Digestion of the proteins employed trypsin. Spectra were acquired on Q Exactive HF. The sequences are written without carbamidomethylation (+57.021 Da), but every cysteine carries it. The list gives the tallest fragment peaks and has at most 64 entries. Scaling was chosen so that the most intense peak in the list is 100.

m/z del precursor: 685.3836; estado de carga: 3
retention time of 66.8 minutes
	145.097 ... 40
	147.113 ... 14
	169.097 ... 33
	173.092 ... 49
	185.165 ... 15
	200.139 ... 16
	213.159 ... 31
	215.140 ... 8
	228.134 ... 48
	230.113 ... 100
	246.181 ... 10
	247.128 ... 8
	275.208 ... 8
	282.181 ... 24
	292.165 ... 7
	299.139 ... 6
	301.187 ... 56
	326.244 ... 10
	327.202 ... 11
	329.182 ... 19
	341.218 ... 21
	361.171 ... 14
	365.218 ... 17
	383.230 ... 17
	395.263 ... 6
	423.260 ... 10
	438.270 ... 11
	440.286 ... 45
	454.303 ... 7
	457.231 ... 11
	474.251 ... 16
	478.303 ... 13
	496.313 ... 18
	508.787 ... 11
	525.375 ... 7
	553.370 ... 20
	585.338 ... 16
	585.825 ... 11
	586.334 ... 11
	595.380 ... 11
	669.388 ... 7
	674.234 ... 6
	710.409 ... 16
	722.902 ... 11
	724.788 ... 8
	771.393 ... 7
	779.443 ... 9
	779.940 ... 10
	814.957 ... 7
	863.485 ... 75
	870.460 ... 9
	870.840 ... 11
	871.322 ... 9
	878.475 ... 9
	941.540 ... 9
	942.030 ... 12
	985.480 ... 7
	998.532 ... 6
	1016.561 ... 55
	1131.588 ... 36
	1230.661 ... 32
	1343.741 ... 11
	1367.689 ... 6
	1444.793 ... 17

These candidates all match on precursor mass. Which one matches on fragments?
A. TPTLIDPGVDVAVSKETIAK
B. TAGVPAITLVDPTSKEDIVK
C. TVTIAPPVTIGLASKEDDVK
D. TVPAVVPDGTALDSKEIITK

Answer: B
The number of matched b and y ions is 2 for A, 15 for B, 2 for C and 2 for D.

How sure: 99%
Identified fragments: 145.097 [a2], 147.113 [y1], 169.097 [internal-PA], 173.092 [b2], 185.165 [internal-LV-CO], 213.159 [internal-LV], 215.140 [internal-IT], 228.134 [internal-AGV], 230.113 [b3], 246.181 [y2], 282.181 [internal-PAI], 301.187 [a4], 329.182 [b4], 383.230 [internal-PAIT], 457.231 [internal-EDIV], 496.313 [internal-PAITL], 508.787 [y9^2+], 595.380 [internal-PAITLV], 722.902 [y13^2+], 779.443 [y14^2+], 779.940 [y14^2+ isotope], 814.957 [y15^2+], 863.485 [y16^2+], 1016.561 [y9], 1131.588 [y10], 1230.661 [y11], 1343.741 [y12], 1444.793 [y13]